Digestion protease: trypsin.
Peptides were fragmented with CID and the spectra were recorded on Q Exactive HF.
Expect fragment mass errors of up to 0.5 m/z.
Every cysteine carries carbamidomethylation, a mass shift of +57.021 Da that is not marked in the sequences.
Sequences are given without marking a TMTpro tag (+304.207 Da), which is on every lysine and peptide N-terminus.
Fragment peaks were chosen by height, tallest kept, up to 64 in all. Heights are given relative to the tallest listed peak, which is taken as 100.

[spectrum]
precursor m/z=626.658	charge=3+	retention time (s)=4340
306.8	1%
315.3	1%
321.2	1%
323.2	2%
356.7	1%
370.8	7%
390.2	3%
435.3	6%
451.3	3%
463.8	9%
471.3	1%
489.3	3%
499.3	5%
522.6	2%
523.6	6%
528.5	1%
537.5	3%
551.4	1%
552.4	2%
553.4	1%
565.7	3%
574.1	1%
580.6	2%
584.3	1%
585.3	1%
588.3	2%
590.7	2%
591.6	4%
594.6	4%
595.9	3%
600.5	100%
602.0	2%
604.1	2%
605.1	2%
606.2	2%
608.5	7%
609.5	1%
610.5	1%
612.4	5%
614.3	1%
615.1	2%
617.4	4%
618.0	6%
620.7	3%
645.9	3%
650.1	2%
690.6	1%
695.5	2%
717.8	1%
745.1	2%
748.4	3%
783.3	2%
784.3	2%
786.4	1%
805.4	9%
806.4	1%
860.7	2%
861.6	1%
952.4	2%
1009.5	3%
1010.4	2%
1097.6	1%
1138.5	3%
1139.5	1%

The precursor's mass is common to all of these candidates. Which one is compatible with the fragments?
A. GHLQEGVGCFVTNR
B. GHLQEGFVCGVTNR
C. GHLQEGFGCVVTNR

Option C, GHLQEGFGCVVTNR. Matched fragment ions of the b and y series: 14 for A, 16 for B and 20 for C.

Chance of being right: 99%
Annotated peaks:
y7 805.4
b6^2+ 463.8
b4^2+ 370.8
b5^2+ 435.3
b2 499.3
b3 612.4
y9 1009.5
y10 1138.5
y6 748.4
y4 489.3
b7^2+ 537.5
b9^2+ 645.9
y3 390.2
b11^2+ 745.1
y5 588.3
y8 952.4
y9 M+1 1010.4
y10 M+1 1139.5
y7 M+1 806.4